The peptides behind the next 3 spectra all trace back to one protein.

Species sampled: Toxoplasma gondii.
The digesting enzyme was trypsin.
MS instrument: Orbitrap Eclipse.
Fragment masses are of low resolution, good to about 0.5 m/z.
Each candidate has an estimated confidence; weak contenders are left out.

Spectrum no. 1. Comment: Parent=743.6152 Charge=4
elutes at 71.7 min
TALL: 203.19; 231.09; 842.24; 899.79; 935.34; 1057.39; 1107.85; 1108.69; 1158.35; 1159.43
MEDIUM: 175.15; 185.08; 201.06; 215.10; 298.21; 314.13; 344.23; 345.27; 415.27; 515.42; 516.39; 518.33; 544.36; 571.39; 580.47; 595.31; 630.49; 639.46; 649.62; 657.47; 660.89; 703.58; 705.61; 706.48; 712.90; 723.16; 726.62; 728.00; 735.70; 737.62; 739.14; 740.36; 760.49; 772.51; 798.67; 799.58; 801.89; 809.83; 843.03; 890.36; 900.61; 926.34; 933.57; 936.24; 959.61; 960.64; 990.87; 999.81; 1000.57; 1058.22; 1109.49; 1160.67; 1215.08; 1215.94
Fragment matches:
ion	m/z
y1	175.15
y4	515.42
y8	959.61
y10	1159.43
y10 2+	580.47
y12 2+	705.61
y14 2+	798.67
y15 2+	842.24
y16 2+	899.79
y17 2+	935.34
y18 2+	999.81
y19 2+	1057.39
y20 2+	1107.85
y21 2+	1158.35
y22 2+	1215.08
b2	231.09
b3	344.23
b4	415.27
b5	544.36
b6	657.47
a2	203.19
Possible identities:
  TEIAELTTDEADSGELHSLGEEELVKR (99%)

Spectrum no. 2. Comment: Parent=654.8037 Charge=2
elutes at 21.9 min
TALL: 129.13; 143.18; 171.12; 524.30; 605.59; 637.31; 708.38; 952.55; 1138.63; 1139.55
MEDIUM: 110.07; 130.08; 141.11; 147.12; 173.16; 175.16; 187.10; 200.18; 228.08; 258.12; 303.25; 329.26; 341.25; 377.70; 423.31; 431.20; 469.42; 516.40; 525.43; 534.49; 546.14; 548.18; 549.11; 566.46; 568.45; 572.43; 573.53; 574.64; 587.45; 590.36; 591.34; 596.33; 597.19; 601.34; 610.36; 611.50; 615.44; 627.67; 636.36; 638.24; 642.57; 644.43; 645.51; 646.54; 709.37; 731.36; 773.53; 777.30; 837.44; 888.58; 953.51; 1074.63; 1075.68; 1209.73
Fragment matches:
ion	m/z
y1	147.12
y3	423.31
y4	524.30
y5	637.31
y6	708.38
y7	837.44
y8	952.55
y10	1138.63
y11 2+	605.59
b2	171.12
b3	228.08
b6	601.34
y1-H2O	129.13
a2	143.18
a3	200.18
a4	329.26
y4 13C	525.43
y5 13C	638.24
y6 13C	709.37
y8 13C	953.51
y10 13C	1139.55
Possible identities:
  VAGEDEALTM(ox)EK (99%)

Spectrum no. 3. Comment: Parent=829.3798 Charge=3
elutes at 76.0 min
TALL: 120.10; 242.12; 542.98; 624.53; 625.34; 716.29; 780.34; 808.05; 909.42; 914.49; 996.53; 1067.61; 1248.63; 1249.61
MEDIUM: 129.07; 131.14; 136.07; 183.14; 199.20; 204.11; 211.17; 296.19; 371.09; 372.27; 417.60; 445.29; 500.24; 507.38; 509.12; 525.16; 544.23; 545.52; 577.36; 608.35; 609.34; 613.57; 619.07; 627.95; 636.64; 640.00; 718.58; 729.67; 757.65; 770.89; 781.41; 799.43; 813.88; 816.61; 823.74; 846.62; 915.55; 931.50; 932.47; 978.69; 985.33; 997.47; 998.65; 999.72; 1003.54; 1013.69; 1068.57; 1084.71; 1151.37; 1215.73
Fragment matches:
ion	m/z
y2	204.11
y5	509.12
y6	608.35
y8	780.34
y9	909.42
y10	996.53
y11	1067.61
b2	242.12
b3	371.09
b4	500.24
b5	613.57
b7	799.43
b8	914.49
b9	1013.69
b10	1084.71
y1-H2O	129.07
b12-H2O 2+	627.95
precursor-H2O 3+	823.74
Imm-F	120.10
y8 13C	781.41
b8 13C	915.55
y10 13C	997.47
y11 13C	1068.57
Possible identities:
  LQEELGEDVASTFASEGDVM(ox)SAGK (99%)

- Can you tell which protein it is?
  Uncharacterized protein (TGME49_223750, S8EU13).

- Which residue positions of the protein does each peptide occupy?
  VAGEDEALTMEK (265-276), LQEELGEDVASTFASEGDVMSAGK (487-510), TEIAELTTDEADSGELHSLGEEELVKR (583-609).

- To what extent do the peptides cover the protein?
  9% of the sequence (63 out of 681 residues).